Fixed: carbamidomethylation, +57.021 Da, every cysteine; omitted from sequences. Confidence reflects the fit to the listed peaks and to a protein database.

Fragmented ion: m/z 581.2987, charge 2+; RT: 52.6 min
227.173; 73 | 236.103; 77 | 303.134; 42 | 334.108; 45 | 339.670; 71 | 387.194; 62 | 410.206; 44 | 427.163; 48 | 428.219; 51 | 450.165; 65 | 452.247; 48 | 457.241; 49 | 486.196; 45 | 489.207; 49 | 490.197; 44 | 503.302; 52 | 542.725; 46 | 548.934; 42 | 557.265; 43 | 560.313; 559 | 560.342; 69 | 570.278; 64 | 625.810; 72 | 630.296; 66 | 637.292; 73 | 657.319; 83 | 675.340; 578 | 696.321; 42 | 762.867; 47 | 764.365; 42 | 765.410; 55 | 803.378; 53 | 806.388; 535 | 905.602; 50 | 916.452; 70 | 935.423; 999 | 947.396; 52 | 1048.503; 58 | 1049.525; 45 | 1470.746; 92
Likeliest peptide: LIEMN(deam)GQTVR
Confidence: high, 99%
Close rivals: n/a
Modified residues: deamidation on N5; Chemical formula: C48H84N14O17S; Monoisotopic mass: 1160.5860 Da; Mass error: -2.7 ppm; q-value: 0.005; Protein's organism: Schizosaccharomyces pombe; Precursor neutral mass: 1160.583 Da; Residues the ladder does not order: Q7-R10
Interpreted peaks: y4 = 503.30, y5 = 560.31, y6 = 675.34, y7 = 806.39, y8 = 935.42, y9 = 1048.50, b2 = 227.17, y6-H2O = 657.32

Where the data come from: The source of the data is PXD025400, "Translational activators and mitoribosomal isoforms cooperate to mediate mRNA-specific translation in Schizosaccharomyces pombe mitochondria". Sample species: Schizosaccharomyces pombe 927. Experimental condition: material: mitochondria; extract: anti-cMyc immunoprecipitate. Proteins were digested with trypsin. For these measurements the instrument was timsTOF Pro.